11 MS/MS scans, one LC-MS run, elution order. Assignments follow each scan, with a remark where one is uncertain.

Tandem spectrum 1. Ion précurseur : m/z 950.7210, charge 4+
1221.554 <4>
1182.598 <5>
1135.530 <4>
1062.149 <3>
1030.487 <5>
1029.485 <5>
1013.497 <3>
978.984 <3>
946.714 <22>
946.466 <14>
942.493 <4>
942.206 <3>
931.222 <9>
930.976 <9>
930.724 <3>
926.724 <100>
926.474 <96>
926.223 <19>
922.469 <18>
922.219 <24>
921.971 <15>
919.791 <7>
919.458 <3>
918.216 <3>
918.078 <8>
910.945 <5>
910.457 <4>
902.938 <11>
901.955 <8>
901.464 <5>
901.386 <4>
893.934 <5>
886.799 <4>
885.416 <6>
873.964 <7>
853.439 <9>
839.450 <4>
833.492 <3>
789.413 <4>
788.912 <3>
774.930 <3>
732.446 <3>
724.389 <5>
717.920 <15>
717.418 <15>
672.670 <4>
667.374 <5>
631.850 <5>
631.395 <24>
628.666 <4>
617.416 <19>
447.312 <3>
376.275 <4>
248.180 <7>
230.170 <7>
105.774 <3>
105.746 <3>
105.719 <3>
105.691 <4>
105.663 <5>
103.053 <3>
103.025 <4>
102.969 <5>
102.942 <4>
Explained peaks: 376.275: y1, 447.312: y2, 617.416: y4, 732.446: y5, 833.492: y6, 631.395: y8++, 717.418: y10++, 922.469: y13++, 631.850: b8++, 667.374: b9++, 724.389: b10++, 788.912: b11++, 853.439: b12++, 910.457: b13++, 978.984: b14++, 901.955: b13-NH3++, 1013.497: b15-H3PO4++, 926.223: parent-H3PO4++++, 946.466: parent-NH3++++, 230.170: tag ion, 717.920: y10++ M+1, 789.413: b11++ M+1, 946.714: parent-NH3++++ M+1
Peptide: (+229.16)-AK(+229.16)ETSESAANEENHS(+79.97)ENGDAK(+229.16)TN(+0.98)AVAK(+229.16) (fairly high)
Calculated monoisotopic mass: 3798.8721 Da
Backbone bonds with an ion: 14 of 26
Order taken from the database: A1-A8, S15-N17, G18-D19, A20-K21, A24-V25

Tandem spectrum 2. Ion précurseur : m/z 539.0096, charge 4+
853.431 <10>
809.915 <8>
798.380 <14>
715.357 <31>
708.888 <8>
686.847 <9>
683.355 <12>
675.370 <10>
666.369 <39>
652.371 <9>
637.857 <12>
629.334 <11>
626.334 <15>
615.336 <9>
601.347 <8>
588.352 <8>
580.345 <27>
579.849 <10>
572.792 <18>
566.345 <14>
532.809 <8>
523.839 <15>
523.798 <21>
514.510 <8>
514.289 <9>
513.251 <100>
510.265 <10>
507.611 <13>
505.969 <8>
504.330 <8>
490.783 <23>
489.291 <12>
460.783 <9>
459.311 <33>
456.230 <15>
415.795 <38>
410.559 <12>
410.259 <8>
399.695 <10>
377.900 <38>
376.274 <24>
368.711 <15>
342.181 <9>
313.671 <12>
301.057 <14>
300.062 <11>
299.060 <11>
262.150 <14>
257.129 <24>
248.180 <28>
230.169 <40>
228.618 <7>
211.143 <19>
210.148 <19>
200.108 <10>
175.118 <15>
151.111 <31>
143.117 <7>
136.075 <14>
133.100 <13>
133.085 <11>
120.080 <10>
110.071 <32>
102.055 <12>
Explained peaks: 175.118: y1, 262.150: y2, 200.108: y3++, 456.230: y4, 228.618: y4++, 513.251: y5, 257.129: y5++, 626.334: y6, 313.671: y6++, 683.355: y7, 342.181: y7++, 798.380: y8, 399.695: y8++, 410.259: b3-H3PO4++, 572.792: b6-H3PO4++, 629.334: b7-H3PO4++, 686.847: b8-H3PO4++, 715.357: b9-H3PO4++, 514.510: parent-H3PO4++++, 110.071: imm(H), 136.075: imm(Y), 230.169: tag ion
Peptide: (+229.16)-K(+229.16)YS(+79.97)T(+79.97)GSLN(+0.98)GLGGHSR (fairly high)
Calculated monoisotopic mass: 2152.0121 Da
Backbone bonds with an ion: 8 of 14
Order taken from the database: K1-L7

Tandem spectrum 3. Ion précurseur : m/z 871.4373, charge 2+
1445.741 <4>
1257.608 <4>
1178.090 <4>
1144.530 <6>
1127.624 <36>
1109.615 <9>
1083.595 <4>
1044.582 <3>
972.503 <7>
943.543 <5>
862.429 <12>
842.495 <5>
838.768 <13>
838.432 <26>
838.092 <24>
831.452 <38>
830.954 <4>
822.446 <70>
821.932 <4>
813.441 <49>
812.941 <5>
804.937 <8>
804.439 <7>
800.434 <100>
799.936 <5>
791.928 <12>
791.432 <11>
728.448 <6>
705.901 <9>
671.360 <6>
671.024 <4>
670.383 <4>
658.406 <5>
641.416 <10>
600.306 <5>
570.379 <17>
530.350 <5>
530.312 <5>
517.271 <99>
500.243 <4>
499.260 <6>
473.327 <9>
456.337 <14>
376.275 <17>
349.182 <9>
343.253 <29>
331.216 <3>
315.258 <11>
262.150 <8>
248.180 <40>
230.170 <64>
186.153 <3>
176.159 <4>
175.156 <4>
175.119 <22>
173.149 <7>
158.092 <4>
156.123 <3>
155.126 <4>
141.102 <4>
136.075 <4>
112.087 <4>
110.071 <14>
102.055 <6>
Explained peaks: 175.119: y1, 262.150: y2, 349.182: y3, 517.271: y5, 343.253: b1, 456.337: b2, 570.379: b3, 641.416: b4, 728.448: b5, 842.495: b7, 943.543: b8, 1044.582: b9, 158.092: y1-NH3, 499.260: y5-H2O, 500.243: y5-NH3, 600.306: y6-H3PO4, 1127.624: b10-H3PO4, 315.258: a1, 822.446: parent-H3PO4++, 862.429: parent-H2O++, 112.087: imm(R-NH3), 230.170: tag ion
Peptide: (+229.16)-LLNASGGTTT(+79.97)PASSR (high)
Calculated monoisotopic mass: 1740.8610 Da
Backbone bonds with an ion: 12 of 14
Order taken from the database: P11-A12

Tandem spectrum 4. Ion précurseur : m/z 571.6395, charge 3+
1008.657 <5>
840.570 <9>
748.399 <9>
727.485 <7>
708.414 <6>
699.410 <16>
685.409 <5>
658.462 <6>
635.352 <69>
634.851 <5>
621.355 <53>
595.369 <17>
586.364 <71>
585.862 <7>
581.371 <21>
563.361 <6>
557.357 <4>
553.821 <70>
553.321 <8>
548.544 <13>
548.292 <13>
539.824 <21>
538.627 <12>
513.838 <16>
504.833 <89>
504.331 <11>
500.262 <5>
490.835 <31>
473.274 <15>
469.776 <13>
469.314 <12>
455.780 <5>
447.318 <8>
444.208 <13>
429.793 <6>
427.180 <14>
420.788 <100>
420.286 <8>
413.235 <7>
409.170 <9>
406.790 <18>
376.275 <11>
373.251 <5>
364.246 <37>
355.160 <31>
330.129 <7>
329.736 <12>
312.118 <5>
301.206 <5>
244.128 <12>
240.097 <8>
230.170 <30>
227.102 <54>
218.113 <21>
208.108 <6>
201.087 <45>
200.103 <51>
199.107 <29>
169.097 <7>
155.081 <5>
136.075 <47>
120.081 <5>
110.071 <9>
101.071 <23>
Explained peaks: 218.113: y2, 444.208: y4, 301.206: b1, 658.462: b2, 329.736: b2++, 413.235: b3++, 469.776: b4++, 553.821: b6++, 635.352: b7++, 748.399: b9++, 200.103: y2-H2O, 201.087: y2-NH3, 330.129: y3-NH3, 427.180: y4-NH3, 727.485: b3-H3PO4, 364.246: b3-H3PO4++, 840.570: b4-H3PO4, 420.788: b4-H3PO4++, 469.314: b5-H3PO4++, 1008.657: b6-H3PO4, 504.833: b6-H3PO4++, 586.364: b7-H3PO4++, 699.410: b9-H3PO4++, 169.097: internal-PA, 199.107: internal-PE-CO, 227.102: internal-PE, 355.160: internal-PEQ, 101.071: imm(Q), 136.075: imm(Y), 230.170: tag ion
Peptide: (+229.16)-AK(+229.16)S(+79.97)LPAYPEQA (high)
Calculated monoisotopic mass: 1711.8952 Da
Backbone bonds with an ion: 7 of 10
Order taken from the database: P5-A6, P8-E9, Q10-A11

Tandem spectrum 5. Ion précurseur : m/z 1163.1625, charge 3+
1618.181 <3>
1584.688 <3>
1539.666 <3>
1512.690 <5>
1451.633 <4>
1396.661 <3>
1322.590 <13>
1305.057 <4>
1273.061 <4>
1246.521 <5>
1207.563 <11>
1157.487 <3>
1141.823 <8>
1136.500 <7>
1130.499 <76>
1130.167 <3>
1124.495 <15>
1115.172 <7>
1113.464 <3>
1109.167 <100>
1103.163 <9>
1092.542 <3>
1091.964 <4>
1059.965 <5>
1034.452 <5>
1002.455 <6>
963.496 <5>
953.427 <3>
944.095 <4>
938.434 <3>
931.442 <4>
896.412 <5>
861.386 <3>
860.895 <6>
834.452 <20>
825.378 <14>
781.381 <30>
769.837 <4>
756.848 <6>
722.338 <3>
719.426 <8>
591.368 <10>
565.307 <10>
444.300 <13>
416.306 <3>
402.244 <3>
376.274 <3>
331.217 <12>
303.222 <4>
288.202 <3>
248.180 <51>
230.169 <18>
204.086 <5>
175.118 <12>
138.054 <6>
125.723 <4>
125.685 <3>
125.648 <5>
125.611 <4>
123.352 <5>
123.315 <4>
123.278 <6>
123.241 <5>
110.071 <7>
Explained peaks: 175.118: y1, 331.217: b1, 444.300: b2, 591.368: b3, 719.426: b4, 834.452: b5, 963.496: b6, 1092.542: b7, 1207.563: b8, 1322.590: b9, 1451.633: b10, 303.222: a1, 416.306: a2, 110.071: imm(H), 230.169: tag ion
Peptide: (+229.16)-TLFQDEEDDEMAAHSTC(+57.02)GDSEYNLRS(+79.97)R as its M+2 isotope (low) / (+229.16)-TLFQDEEDDEMAAHSTC(+57.02)GDS(+79.97)EYNLRSR as its M+2 isotope (very low) / (+229.16)-TLFQDEEDDEMAAHS(+79.97)TC(+57.02)GDSEYNLRSR as its M+2 isotope (very low) / (+229.16)-TLFQDEEDDEMAAHST(+79.97)C(+57.02)GDSEYNLRSR as its M+2 isotope (very low)

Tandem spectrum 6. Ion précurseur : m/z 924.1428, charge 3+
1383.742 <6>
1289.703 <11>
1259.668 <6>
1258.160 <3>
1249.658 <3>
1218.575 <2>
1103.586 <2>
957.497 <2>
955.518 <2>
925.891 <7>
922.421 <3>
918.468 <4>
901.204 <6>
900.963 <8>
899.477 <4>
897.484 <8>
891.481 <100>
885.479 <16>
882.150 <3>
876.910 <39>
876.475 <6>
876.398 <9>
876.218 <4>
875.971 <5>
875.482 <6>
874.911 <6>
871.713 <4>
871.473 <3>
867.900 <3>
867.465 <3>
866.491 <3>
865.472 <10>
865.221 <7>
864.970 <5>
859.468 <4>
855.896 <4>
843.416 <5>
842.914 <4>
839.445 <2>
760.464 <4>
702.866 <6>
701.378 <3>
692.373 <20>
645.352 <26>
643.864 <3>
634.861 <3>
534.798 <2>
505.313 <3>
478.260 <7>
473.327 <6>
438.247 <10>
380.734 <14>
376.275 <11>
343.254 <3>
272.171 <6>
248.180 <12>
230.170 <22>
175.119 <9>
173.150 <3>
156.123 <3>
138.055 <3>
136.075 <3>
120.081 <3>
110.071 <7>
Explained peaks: 175.119: y1, 760.464: y4, 380.734: y4++, 875.482: y5, 438.247: y5++, 1289.703: y9, 645.352: y9++, 702.866: y10++, 842.914: y12++, 343.254: b1, 955.518: b7-H2O, 478.260: b7-H2O++, 534.798: b8-H2O++, 634.861: b10-H3PO4++, 1383.742: b11-H3PO4, 692.373: b11-H3PO4++, 899.477: b15-H3PO4++, 1249.658: b19-H3PO4++, 891.481: parent-H3PO4+++, 918.468: parent-NH3+++, 701.378: internal-DNK(+229.16)N, 230.170: tag ion, 843.416: y12++ M+1
Peptide: (+229.16)-LSGSRQDLS(+79.97)LN(+0.98)SVLDDNK(+229.16)NR (medium)

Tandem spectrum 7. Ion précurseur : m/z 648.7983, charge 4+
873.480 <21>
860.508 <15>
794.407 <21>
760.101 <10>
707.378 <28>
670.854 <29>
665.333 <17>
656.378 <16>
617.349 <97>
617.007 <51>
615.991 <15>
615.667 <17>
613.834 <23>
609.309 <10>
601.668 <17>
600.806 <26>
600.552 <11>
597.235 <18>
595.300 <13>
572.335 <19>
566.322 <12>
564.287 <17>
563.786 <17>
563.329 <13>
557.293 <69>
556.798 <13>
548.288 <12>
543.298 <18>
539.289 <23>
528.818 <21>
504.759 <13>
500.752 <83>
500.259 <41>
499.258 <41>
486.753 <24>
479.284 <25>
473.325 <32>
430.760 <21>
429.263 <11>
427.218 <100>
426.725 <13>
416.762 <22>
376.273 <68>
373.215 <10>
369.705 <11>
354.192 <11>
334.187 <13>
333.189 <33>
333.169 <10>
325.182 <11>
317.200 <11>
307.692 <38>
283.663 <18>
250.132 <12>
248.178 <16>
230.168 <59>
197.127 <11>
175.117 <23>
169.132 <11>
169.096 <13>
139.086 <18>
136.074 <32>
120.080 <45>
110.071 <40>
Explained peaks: 175.117: y1, 597.235: y5, 429.263: b3, 566.322: b4, 283.663: b4++, 334.187: b5++, 369.705: b6++, 427.218: b7++, 500.752: b8++, 557.293: b9++, 613.834: b10++, 670.854: b11++, 499.258: y5-H3PO4, 250.132: y5-H3PO4++, 325.182: b5-H2O++, 548.288: b9-H2O++, 110.071: imm(H), 120.080: imm(F), 230.168: tag ion
Peptide: (+229.16)-GAAHTAN(+0.98)FLLNAS(+79.97)GGTTTPAS(+79.97)SR (low)

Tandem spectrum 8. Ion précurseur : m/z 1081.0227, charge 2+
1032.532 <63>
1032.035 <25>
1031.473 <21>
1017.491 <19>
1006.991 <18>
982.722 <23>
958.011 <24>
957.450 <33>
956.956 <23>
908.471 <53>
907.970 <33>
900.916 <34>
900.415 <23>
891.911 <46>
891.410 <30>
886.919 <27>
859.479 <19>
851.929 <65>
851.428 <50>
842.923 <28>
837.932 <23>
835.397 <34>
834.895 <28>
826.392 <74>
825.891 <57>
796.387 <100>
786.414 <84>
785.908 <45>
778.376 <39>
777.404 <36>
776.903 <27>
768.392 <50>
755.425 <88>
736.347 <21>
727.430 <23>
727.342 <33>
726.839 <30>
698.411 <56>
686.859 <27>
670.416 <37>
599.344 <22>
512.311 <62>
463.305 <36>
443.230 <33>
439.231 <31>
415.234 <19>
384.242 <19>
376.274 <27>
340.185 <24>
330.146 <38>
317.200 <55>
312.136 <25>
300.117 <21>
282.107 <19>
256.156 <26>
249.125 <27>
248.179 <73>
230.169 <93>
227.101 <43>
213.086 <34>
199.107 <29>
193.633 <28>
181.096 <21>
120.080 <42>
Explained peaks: 249.125: y2, 778.376: y7, 796.387: b5, 834.895: b13++, 900.415: b14++, 956.956: b15++, 512.311: b3-H2O, 599.344: b4-H3PO4, 698.411: b5-H3PO4, 686.859: b11-H3PO4++, 726.839: b11-H2O++, 785.908: b13-H3PO4++, 825.891: b13-H2O++, 851.428: b14-H3PO4++, 891.410: b14-H2O++, 907.970: b15-H3PO4++, 768.392: a5, 1032.035: parent-H3PO4++, 312.136: internal-PTM-H2O, 330.146: internal-PTM, 443.230: internal-PTMI, 120.080: imm(F), 230.169: tag ion, 727.342: b11-H2O++ M+1, 786.414: b13-H3PO4++ M+1, 826.392: b13-H2O++ M+1, 835.397: b13++ M+1, 851.929: b14-H3PO4++ M+1, 891.911: b14-H2O++ M+1, 900.916: b14++ M+1, 908.471: b15-H3PO4++ M+1, 957.450: b15++ M+1
Peptide: (+229.16)-RGSS(+79.97)VPQFTNSPTMIVM (very low) / (+229.16)-RGS(+79.97)SVPQFTNSPTMIVM (very low) / (+229.16)-RGSSVPQFTNS(+79.97)PTMIVM (very low)

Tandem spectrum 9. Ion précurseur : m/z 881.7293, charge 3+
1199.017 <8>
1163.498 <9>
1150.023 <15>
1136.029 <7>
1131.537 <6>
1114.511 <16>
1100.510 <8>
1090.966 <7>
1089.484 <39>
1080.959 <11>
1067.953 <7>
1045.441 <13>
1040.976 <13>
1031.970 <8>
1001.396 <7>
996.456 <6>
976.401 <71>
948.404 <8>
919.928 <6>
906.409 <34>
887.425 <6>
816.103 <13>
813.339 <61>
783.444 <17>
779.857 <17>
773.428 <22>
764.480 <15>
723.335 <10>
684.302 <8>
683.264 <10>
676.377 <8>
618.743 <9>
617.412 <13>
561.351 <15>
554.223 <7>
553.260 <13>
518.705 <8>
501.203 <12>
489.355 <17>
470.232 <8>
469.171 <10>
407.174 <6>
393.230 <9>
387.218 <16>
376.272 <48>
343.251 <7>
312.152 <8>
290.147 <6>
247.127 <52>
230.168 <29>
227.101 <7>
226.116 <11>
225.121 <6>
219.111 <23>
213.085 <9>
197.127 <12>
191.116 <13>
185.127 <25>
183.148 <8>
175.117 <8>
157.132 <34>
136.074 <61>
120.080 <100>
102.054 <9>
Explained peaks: 247.127: y2, 393.230: b1, 553.260: b2, 684.302: b3, 813.339: b4, 976.401: b5, 1089.484: b6, 779.857: b10++, 1163.498: b17++, 1199.017: b18++, 906.409: b13-H3PO4++, 1045.441: b15-H2O++, 1040.976: b16-H3PO4++, 1080.959: b16-H2O++, 1114.511: b17-H3PO4++, 1150.023: b18-H3PO4++, 948.404: a5, 157.132: internal-AL-CO, 185.127: internal-AL, 191.116: internal-AF-CO, 219.111: internal-AF, 227.101: internal-PE, 290.147: internal-AFA, 470.232: internal-PESR, 102.054: imm(E), 120.080: imm(F), 136.074: imm(Y), 230.168: tag ion
Peptide: (+229.16)-YC(+57.02)MEYIPESRPSS(+79.97)PTAFALD (medium) / (+229.16)-YC(+57.02)MEYIPESRPS(+79.97)SPTAFALD (very low)

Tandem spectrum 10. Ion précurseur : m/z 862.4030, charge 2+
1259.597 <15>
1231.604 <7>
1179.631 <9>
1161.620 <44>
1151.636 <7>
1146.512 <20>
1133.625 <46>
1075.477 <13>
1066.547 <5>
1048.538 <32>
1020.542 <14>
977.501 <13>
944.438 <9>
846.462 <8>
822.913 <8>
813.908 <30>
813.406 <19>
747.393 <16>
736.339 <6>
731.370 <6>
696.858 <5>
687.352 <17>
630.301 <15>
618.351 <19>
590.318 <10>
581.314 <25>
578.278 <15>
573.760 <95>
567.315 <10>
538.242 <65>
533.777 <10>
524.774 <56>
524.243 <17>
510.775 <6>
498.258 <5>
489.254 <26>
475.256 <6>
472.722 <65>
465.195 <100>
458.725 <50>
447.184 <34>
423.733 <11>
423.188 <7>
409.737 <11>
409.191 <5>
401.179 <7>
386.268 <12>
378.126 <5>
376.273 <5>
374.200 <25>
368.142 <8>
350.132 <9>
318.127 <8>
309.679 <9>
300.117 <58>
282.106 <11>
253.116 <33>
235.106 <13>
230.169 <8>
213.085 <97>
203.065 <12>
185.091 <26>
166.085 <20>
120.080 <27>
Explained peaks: 166.085: y1, 253.116: y2, 368.142: y3, 465.195: y4, 578.278: y5, 386.268: b1, 944.438: b5, 1075.477: b6, 538.242: b6++, 1146.512: b7, 573.760: b7++, 1259.597: b8, 630.301: b8++, 736.339: b10++, 235.106: y2-H2O, 350.132: y3-H2O, 447.184: y4-H2O, 618.351: b3-H3PO4, 747.393: b4-H3PO4, 846.462: b5-H3PO4, 977.501: b6-H3PO4, 489.254: b6-H3PO4++, 1048.538: b7-H3PO4, 524.774: b7-H3PO4++, 1161.620: b8-H3PO4, 581.314: b8-H3PO4++, 687.352: b10-H3PO4++, 1231.604: a8, 813.406: parent-H3PO4++, 185.091: internal-PD-CO, 203.065: internal-DS, 213.085: internal-PD, 282.106: internal-PDS-H2O, 300.117: internal-PDS, 120.080: imm(F), 230.169: tag ion, 813.908: parent-H3PO4++ M+1
Peptide: (+229.16)-RYS(+79.97)EVMALPDSF (high)
Calculated monoisotopic mass: 1722.7891 Da
Backbone bonds with an ion: 8 of 11
Order taken from the database: Y2-V5

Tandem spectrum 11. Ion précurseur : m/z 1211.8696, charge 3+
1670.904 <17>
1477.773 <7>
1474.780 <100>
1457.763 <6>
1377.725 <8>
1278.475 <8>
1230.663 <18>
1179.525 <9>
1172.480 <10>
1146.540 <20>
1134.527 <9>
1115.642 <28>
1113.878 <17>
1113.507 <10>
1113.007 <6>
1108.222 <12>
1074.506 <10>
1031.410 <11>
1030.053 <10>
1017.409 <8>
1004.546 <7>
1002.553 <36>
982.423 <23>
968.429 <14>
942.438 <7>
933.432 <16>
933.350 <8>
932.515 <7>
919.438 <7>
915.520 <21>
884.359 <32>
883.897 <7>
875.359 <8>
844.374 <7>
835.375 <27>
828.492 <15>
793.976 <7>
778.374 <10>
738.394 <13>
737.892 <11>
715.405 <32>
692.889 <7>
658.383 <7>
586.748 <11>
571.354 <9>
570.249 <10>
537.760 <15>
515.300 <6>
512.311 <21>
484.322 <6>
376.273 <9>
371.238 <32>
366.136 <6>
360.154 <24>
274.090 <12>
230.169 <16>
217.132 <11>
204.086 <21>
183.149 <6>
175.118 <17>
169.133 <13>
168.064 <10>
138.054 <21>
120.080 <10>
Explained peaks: 175.118: y1, 371.238: y3, 484.322: y4, 571.354: y5, 658.383: y6, 715.405: y7, 828.492: y8, 915.520: y9, 1002.553: y10, 1115.642: y11, 1230.663: y12, 1377.725: y13, 1474.780: y14, 737.892: y14++, 1670.904: y16, 1172.480: b8, 586.748: b8++, 1457.763: y14-NH3, 512.311: b3-H3PO4, 778.374: b5-H2O, 1074.506: b8-H3PO4, 537.760: b8-H3PO4++, 933.350: b17-H3PO4++, 1031.410: b19-H3PO4++, 360.154: internal-PFD, 120.080: imm(F), 230.169: tag ion, 738.394: y14++ M+1
Peptide: (+229.16)-RGS(+79.97)SVTC(+57.02)DAGGGGS(+79.97)TGS(+79.97)PVPFDLSSIGSSLPVR (low) / (+229.16)-RGS(+79.97)SVTC(+57.02)DAGGGGST(+79.97)GS(+79.97)PVPFDLSSIGSSLPVR (very low) / (+229.16)-RGSS(+79.97)VTC(+57.02)DAGGGGS(+79.97)TGS(+79.97)PVPFDLSSIGSSLPVR (very low)

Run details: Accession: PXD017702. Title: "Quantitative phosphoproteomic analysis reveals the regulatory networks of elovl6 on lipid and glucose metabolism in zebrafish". The sample was taken from Danio rerio. Sample details: material: liver; extract: IMAC phosphopeptide enrichment; tmt mix: wild type and elovl6 knockout livers. The peptides result from digestion with trypsin. Setup: Q Exactive Plus, HCD.